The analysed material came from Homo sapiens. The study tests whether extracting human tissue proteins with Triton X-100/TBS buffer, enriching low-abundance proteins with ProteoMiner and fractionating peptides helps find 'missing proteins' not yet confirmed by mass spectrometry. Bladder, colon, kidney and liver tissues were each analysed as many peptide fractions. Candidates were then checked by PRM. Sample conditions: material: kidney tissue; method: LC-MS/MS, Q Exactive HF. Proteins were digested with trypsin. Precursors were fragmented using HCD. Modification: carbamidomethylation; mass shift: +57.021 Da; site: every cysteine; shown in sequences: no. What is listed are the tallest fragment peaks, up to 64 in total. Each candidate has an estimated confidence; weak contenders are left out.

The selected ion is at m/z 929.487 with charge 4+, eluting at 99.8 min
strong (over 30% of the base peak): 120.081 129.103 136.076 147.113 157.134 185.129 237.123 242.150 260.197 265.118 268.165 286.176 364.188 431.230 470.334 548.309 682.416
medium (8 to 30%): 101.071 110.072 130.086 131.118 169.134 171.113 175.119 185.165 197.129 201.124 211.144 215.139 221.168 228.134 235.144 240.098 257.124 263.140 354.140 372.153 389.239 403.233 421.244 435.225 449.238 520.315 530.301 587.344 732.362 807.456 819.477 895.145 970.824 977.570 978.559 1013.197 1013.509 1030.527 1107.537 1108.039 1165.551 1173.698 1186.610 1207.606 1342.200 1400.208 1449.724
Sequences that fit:
* ALTYVIQQDPTLALQHQMTIIECLDHPDPIIK [90%]
Matched intensity: 71%
Cleavages seen: 13 of 31
Protein: AP-4 complex subunit epsilon-1 (AP4E1, Q9UPM8)
Residues: 359-390
Organism: Homo sapiens
Order not fixed by the main ion series: A1-L2, I6-D9, P10-L12, A13-Q15, H16-E22, C23-D25, P27-D28, P29-I30
Ions assigned: y1 +K at 147.113 | y2 +I at 260.197 | y4 +PI at 470.334 | y6 +PD at 682.416 | y7 +H at 819.477 | y10 +CLD at 1207.606 | y17^2 at 1030.527 | y20^2 +ALQ at 1186.610 | y23^2 +PTL at 1342.200 | y23^3 at 895.145 | b2 +AL at 185.129 | b3 +T at 286.176 | b4 +Y at 449.238 | b5 +V at 548.309 | y1-H2O at 129.103 | y1-NH3 at 130.086 | b3-H2O at 268.165 | b4-H2O at 431.230 | b5-H2O at 530.301 | a2 at 157.134 | a4 at 421.244 | a5 at 520.315 | internal LT-H2O at 197.129 | internal PI at 211.144 | internal LT at 215.139 | internal YV-CO at 235.144 | internal TY-CO at 237.123 | internal IQ at 242.150 | internal QQ at 257.124 | internal YV at 263.140 | internal TY at 265.118 | internal TYV at 364.188 | internal QQD at 372.153 | Imm-Q at 101.071 | Imm-H at 110.072 | Imm-Y at 136.076